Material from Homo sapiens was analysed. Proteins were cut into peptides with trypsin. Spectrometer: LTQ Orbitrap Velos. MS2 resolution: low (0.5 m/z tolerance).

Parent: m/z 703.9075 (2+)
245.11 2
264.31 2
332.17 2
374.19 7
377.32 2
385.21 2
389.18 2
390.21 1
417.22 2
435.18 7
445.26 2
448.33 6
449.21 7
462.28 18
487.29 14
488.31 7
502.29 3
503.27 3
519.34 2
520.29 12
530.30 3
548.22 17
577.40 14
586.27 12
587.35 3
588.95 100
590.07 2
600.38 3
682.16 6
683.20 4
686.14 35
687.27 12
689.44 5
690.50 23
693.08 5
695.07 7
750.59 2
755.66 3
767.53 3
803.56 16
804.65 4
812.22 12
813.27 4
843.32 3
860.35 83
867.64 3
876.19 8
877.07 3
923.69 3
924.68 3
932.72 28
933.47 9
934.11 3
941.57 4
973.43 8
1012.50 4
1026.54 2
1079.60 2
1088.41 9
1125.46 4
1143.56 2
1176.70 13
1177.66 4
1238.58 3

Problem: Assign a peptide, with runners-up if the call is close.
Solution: ETPFELIEALLK(+4.03) (prob. 99%)

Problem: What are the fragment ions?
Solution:
m/z 264.31: y2
m/z 377.32: y3
m/z 448.33: y4
m/z 577.40: y5
m/z 586.27: b5-H2O
m/z 587.35: b5-H2O isotope
m/z 588.95: y10++
m/z 689.44: a6
m/z 690.50: y6
m/z 695.07: prec-H2O++
m/z 803.56: y7
m/z 804.65: y7 isotope
m/z 932.72: y8
m/z 941.57: b8-H2O
m/z 1012.50: b9-H2O
m/z 1143.56: b10
m/z 1176.70: y10
m/z 1177.66: y10 isotope
m/z 1238.58: b11-H2O

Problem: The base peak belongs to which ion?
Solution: What appears at m/z 588.95 is y10++, namely the last 10 residues (PFELIEALLK), charge 2+.